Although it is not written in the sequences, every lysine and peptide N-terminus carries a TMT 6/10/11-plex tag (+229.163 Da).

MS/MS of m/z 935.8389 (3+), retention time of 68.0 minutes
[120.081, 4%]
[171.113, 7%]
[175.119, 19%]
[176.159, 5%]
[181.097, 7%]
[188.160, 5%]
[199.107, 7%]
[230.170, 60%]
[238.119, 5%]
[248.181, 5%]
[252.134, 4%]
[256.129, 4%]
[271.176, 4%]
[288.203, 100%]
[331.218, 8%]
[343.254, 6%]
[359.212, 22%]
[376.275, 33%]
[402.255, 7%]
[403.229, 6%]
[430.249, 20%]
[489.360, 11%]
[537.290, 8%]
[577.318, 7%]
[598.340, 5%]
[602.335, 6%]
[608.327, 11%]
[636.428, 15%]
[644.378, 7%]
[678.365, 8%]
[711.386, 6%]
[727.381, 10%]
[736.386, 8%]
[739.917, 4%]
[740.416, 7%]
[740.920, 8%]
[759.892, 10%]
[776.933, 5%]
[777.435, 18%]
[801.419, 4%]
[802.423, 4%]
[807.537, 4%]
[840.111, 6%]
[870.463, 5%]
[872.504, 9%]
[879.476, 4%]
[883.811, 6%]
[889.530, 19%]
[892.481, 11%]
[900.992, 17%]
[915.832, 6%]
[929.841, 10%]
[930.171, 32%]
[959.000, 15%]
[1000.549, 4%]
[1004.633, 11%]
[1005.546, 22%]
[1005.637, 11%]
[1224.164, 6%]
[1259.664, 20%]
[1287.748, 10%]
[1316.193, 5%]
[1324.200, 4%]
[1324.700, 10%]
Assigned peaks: y1 +R = 175.119 | y2 +L = 288.203 | y3 +D = 403.229 | y5 +KE = 889.530 | y9 = 1287.748 | y9(2+) = 644.378 | y13(2+) = 900.992 | y19(2+) = 1224.164 | b1 +E = 359.212 | b2 +A = 430.249 | b3 +F = 577.318 | b4 +T = 678.365 | b5 +V = 777.435 | b7 +ID = 1005.546 | b11(2+) = 759.892 | b15(2+) = 959.000 | b18(2+) +KED = 1259.664 | b19(2+) +L = 1316.193 | y2-NH3 = 271.176 | b6-H2O = 872.504 | b14-H2O(2+) = 892.481 | a1 = 331.218 | a2 = 402.255 | p-H2O(3+) = 929.841 | p-NH3(3+) = 930.171 | internal-GI = 171.113 | internal-DKE = 602.335 | imm F = 120.081 | cleaved tag = 230.170
Peptide call: EAFTVIDQNRDGIIDKEDLR
Conf.: confident
Modifications: only the fixed ones | Bonds covered: 11 of 19 | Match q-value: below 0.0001 | Protein match: Myosin light chain 11 (MYL11, A0A9L0RRT1) | Precursor neutral mass: 2804.495 Da | Residues the ladder does not order: I6-D7, Q8-D11, G12-D15, K16-E17

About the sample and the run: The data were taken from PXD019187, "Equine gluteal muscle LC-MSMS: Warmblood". Species of origin: Equus caballus. Sample details: strain: Warmblood; material: gluteus medius muscle; mixed groups: myofibrillar myopathy and control horses in one TMT10 set; extract: RIPA buffer protein extract, tryptic peptides. The peptides result from digestion with trypsin. The experiment used Q Exactive HF as its mass spectrometer.